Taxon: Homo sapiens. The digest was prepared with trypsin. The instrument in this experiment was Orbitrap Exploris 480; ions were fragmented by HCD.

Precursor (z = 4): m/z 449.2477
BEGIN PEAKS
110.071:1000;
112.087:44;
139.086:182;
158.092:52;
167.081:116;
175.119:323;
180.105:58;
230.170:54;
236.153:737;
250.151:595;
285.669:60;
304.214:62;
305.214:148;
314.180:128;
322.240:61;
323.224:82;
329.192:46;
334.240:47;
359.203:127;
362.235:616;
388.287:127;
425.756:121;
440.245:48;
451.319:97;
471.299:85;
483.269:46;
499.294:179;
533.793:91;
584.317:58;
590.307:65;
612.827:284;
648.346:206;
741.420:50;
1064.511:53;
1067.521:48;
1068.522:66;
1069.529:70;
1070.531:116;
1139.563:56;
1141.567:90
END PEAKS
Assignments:
| m/z | ion |
|---|---|
| 175.119 | y1 |
| 304.214 | y2++ |
| 425.756 | y4++ |
| 483.269 | y5++ |
| 533.793 | y6++ |
| 584.317 | y7++ |
| 612.827 | y8++ |
| 648.346 | y9++ |
| 362.235 | b1 |
| 499.294 | b2 |
| 250.151 | b2++ |
| 285.669 | b3++ |
| 314.180 | b4++ |
| 158.092 | y1-NH3 |
| 334.240 | a1 |
| 471.299 | a2 |
| 110.071 | Imm-H |
| 112.087 | Imm-R-NH3 |
| 305.214 | whole tag |
Likeliest peptide: [TMTpro]-GHAGTTDNEK[TMTpro]R
How sure: 99%
Modifications: a TMTpro tag on the N-terminus and a TMTpro tag on K10; Molecular formula: C62[13C]14H126N20[15N]4O25; Calculated monoisotopic mass: 1792.9677 Da; Mass error: -3.3 ppm; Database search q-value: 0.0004; Protein match: Myosin light chain kinase, smooth muscle (MYLK, Q15746); Organism: Homo sapiens; Observed mass: 1792.962 Da; Order not shown by the fragments: N8-E9